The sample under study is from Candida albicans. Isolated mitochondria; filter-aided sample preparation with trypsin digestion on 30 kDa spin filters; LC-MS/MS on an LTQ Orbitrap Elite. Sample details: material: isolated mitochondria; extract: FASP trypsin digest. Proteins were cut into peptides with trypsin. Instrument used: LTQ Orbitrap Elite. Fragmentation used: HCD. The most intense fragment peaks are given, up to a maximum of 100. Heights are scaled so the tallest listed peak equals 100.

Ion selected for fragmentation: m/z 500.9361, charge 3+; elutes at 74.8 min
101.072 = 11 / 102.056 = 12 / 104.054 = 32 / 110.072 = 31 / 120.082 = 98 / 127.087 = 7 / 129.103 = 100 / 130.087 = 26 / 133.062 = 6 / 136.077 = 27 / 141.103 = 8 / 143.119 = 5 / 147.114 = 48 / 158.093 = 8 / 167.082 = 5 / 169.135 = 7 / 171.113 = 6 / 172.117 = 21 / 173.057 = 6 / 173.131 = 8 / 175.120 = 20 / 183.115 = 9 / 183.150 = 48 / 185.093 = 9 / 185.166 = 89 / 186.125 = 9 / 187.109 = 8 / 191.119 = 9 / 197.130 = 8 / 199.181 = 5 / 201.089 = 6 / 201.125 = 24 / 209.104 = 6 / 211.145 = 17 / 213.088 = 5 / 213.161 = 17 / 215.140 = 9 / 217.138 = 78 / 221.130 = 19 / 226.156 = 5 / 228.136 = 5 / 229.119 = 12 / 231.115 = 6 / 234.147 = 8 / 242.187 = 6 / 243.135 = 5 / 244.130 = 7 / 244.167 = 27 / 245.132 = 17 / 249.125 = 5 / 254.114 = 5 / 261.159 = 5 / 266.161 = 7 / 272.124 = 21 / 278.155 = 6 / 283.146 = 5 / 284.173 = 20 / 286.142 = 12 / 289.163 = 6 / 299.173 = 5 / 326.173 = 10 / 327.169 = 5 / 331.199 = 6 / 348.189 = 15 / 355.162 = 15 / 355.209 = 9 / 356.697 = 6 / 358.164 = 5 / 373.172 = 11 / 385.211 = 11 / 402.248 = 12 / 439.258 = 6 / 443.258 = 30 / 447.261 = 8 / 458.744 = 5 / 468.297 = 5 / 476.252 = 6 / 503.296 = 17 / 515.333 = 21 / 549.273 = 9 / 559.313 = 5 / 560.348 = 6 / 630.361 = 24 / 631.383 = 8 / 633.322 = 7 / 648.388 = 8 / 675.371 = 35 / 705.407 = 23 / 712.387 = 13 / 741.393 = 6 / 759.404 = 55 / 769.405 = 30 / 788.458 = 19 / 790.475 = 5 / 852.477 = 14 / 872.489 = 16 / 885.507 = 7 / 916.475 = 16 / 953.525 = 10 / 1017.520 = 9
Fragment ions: 147.114 -> y1 +K | 284.173 -> y2 +H | 355.209 -> y3 +A | 468.297 -> y4 +L | 712.387 -> y6 +PM(ox) | 356.697 -> y6^2 | 769.405 -> y7 +G | 916.475 -> y8 +F | 458.744 -> y8^2 | 1017.520 -> y9 +T | 213.161 -> b2 +VI | 385.211 -> b4 +GD | 129.103 -> y1-H2O | 130.087 -> y1-NH3 | 266.161 -> y2-H2O | 648.388 -> y6-CH4SO | 705.407 -> y7-CH4SO | 852.477 -> y8-CH4SO | 953.525 -> y9-CH4SO | 185.166 -> a2 | 242.187 -> a3 | 272.124 -> internal GDV | 286.142 -> internal IGD | 373.172 -> internal GDVT | 104.054 -> imm(M) | 110.072 -> imm(H) | 120.082 -> imm(F)
Candidate: VIGDVTFGPM(ox)LAHK
Estimated confidence: 99%
Mods: oxidation on M10 | Error: +3.9 ppm | Share of listed intensity explained: 42% | Order not shown by the fragments: V1-I2, G3-D4, P9-M10